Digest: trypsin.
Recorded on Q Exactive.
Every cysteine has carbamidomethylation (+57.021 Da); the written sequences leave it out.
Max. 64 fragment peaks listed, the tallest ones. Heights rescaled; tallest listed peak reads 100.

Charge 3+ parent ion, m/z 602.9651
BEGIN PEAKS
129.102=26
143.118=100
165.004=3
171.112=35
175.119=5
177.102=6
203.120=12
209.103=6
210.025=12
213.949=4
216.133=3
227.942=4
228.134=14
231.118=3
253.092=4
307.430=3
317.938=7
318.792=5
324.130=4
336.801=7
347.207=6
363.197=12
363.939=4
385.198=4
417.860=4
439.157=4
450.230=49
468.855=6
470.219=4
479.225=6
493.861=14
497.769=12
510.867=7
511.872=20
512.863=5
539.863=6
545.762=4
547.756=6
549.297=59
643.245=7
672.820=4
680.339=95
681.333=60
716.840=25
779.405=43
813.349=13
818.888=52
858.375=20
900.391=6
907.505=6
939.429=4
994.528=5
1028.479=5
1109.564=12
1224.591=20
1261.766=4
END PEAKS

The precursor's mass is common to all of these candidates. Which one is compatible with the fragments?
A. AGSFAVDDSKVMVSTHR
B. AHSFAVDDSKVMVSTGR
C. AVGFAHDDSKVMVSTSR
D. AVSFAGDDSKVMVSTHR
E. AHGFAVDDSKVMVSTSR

Choice C (AVGFAHDDSKVMVSTSR). Number of matched b and y ions: 1 for A, 2 for B, 19 for C, 3 for D and 15 for E.

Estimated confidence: almost certain
Ions assigned: {"143.118": "a2", "171.112": "b2", "175.119": "y1", "203.120": "int. VM-28", "209.103": "int. AH", "216.133": "int. SK", "228.134": "b3", "231.118": "int. VM", "253.092": "int. HD", "324.130": "int. AHD", "363.197": "y3", "439.157": "int. AHDD", "450.230": "y4", "497.769": "y9^2", "549.297": "y5", "672.820": "y12-17^2", "680.339": "y6", "681.333": "y12^2", "716.840": "y13^2", "779.405": "y7", "813.349": "b8", "818.888": "y15^2", "900.391": "b9", "907.505": "y8", "994.528": "y9", "1028.479": "b10", "1109.564": "y10", "1224.591": "y11"}